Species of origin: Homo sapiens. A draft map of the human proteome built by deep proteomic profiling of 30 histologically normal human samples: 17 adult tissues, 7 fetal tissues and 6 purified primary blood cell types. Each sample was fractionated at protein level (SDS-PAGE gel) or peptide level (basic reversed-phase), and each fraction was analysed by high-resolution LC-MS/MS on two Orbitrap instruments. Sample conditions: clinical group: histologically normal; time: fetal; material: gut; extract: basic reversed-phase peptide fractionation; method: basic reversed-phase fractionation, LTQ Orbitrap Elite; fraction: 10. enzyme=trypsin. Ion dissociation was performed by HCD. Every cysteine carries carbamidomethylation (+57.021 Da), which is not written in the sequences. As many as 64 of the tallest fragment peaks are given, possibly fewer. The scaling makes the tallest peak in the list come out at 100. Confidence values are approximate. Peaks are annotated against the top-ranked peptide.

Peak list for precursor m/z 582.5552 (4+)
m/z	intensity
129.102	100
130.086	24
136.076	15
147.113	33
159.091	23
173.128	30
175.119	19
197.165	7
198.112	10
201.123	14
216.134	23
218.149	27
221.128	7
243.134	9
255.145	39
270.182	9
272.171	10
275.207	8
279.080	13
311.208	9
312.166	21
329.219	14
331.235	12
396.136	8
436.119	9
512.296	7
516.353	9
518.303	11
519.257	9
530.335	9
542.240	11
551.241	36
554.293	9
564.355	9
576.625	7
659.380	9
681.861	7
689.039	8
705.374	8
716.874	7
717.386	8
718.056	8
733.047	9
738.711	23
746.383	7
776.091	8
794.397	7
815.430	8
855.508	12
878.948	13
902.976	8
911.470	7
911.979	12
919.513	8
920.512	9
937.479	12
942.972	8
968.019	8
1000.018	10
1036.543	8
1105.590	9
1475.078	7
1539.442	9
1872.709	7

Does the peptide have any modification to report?
Yes, it has oxidation on M12.

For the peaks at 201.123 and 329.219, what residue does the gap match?
The residue matching the gap of 128.096 is lysine (K), residue mass 128.095.

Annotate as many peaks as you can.
147.113 -> y1 +K | 218.149 -> y2 +A | 331.235 -> y3 +L | 530.335 -> y5 +AQ | 659.380 -> y6 +E | 1105.590 -> y9 +WM[+15.9949]L | 878.948 -> y14 2+ | 1000.018 -> y16 2+ +LE | 738.711 -> y18 3+ +SK | 201.123 -> b2 +IS | 329.219 -> b3 +K | 519.257 -> b12 3+ | 129.102 -> y1-H2O | 130.086 -> y1-NH3 | 311.208 -> b3-H2O | 173.128 -> a2 | 159.091 -> Imm-W

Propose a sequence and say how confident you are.
ISKLEQEKEHWM[+15.9949]LEAQLAK (0.99)